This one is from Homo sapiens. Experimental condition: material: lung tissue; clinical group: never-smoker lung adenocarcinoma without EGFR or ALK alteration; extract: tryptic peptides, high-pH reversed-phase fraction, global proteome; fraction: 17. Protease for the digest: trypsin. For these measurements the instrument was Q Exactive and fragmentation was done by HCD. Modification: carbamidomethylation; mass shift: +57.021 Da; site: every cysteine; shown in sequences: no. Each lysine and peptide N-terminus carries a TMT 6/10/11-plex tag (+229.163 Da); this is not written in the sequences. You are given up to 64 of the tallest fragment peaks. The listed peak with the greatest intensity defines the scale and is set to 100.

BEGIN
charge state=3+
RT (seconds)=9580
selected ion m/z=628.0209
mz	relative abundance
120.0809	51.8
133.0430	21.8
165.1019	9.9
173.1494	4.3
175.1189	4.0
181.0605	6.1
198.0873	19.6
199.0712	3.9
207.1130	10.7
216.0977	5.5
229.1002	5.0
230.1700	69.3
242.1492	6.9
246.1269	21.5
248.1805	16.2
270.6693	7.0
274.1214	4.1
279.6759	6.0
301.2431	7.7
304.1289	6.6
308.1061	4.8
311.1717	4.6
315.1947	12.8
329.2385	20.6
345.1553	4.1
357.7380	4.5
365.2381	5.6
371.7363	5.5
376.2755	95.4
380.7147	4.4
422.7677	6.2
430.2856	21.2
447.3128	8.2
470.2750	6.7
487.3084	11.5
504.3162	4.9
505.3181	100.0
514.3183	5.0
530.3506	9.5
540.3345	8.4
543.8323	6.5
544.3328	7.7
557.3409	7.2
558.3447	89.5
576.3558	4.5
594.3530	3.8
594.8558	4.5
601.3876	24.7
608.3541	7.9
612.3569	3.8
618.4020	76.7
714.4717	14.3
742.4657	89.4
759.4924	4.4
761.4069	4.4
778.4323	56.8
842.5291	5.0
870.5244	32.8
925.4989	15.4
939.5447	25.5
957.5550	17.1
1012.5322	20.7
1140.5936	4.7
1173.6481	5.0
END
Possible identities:
1) VTQAIQSFCLEK	0.99
Mass error: -1.4 ppm; Explained intensity: 81%; Backbone bonds with an ion: 10 of 11; Source protein: Double-strand break repair protein MRE11 (MRE11, P49959); Position in protein: 328-339; Precursor neutral mass: 1881.041 Da
Ion assignments:
120.0809	imm(F)
133.0430	imm(C(cam))
198.0873	int. QS-H2O
216.0977	int. QS
230.1700	cleaved tag
242.1492	int. IQ
246.1269	int. CL-CO
274.1214	int. CL
301.2431	a1
308.1061	int. FC
329.2385	b1
376.2755	y1
380.7147	y4-H2O 2+
430.2856	b2
487.3084	y2-H2O
505.3181	y2
530.3506	a3
540.3345	b3-H2O
558.3447	b3
612.3569	b4-NH3
618.4020	y3
714.4717	a5
742.4657	b5
761.4069	y4-NH3
778.4323	y4
842.5291	a6
870.5244	b6
925.4989	y5
939.5447	b7-H2O
957.5550	b7
1012.5322	y6
1140.5936	y7